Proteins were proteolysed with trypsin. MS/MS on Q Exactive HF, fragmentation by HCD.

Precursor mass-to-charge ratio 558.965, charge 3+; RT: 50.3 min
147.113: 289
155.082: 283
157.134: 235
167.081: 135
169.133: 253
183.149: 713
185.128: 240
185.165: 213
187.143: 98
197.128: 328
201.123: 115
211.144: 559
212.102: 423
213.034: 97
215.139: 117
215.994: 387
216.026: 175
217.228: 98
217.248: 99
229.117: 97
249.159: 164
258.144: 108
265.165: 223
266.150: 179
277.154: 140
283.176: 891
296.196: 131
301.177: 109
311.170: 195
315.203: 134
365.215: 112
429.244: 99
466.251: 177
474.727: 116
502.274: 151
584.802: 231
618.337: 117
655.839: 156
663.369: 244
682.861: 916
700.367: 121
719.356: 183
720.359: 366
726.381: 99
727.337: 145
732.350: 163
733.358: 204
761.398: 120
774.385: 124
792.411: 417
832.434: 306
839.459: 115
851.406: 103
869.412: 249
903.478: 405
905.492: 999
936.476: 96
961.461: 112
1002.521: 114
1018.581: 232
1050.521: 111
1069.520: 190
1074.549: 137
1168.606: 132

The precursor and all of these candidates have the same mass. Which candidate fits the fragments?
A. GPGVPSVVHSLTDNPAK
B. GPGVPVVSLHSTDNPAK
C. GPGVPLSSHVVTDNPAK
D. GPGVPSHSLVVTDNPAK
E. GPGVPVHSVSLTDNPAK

B, GPGVPVVSLHSTDNPAK.

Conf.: confident, 99%
Ion assignments: y1 (147.113), b2 (155.082), y2-NH3 (201.123), b3 (212.102), a4 (283.176), internal-VPV (296.196), b4 (311.170), y3 (315.203), y4 (429.244), y11++ (584.802), y13++ (682.861), b15-H2O++ (720.359), y7 (732.350), y8-H2O (851.406), y8 (869.412), y10 (1069.520), y11 (1168.606)